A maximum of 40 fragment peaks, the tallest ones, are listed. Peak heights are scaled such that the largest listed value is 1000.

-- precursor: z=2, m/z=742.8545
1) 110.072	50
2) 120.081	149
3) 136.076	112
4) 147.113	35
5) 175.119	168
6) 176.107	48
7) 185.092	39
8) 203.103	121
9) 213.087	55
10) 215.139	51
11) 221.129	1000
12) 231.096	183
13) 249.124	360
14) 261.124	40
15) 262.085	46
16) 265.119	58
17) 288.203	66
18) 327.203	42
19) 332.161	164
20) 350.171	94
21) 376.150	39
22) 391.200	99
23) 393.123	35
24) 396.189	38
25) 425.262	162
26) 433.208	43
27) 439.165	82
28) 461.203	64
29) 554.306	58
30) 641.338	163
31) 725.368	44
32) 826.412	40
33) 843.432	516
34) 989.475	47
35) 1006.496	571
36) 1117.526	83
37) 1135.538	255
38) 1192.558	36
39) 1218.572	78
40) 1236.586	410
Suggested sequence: TFTEYTTSEHIR
P(correct): 99%
Mods: none
Precursor error: +0.1 ppm
Matched intensity: 88%
Bond coverage: 9 of 11
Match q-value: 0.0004
Peak assignments:
1) 110.072	50 [imm. H]
2) 120.081	149 [imm. F]
3) 136.076	112 [imm. Y]
4) 147.113	35 [?]
5) 175.119	168 [y1+]
6) 176.107	48 [?]
7) 185.092	39 [internal TT-H2O]
8) 203.103	121 [internal TT]
9) 213.087	55 [internal TE-H2O]
10) 215.139	51 [?]
11) 221.129	1000 [a2+]
12) 231.096	183 [internal TE]
13) 249.124	360 [b2+]
14) 261.124	40 [?]
15) 262.085	46 [?]
16) 265.119	58 [internal YT]
17) 288.203	66 [y2+]
18) 327.203	42 [?]
19) 332.161	164 [b3-H2O+]
20) 350.171	94 [b3+]
21) 376.150	39 [?]
22) 391.200	99 [?]
23) 393.123	35 [?]
24) 396.189	38 [?]
25) 425.262	162 [y3+]
26) 433.208	43 [?]
27) 439.165	82 [?]
28) 461.203	64 [b4-H2O+]
29) 554.306	58 [y4+]
30) 641.338	163 [y5+]
31) 725.368	44 [?]
32) 826.412	40 [y7-NH3+]
33) 843.432	516 [y7+]
34) 989.475	47 [y8-NH3+]
35) 1006.496	571 [y8+]
36) 1117.526	83 [y9-H2O+]
37) 1135.538	255 [y9+]
38) 1192.558	36 [?]
39) 1218.572	78 [y10-H2O+]
40) 1236.586	410 [y10+]

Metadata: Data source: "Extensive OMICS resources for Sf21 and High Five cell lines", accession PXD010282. Species listed for the study: Spodoptera frugiperda and Trichoplusia ni. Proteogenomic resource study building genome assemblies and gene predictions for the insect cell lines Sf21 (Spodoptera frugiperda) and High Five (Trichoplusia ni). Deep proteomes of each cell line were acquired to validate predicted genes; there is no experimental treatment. Sample conditions: strain: Sf21; material: cells; extract: tryptic peptides, high pH reversed-phase prefractionated; method: MaxQuant Andromeda peak list, HCD FTMS. Digestion was done with trypsin. Processing: isotope clusters collapsed and converted to charge 1; other peaks left as measured.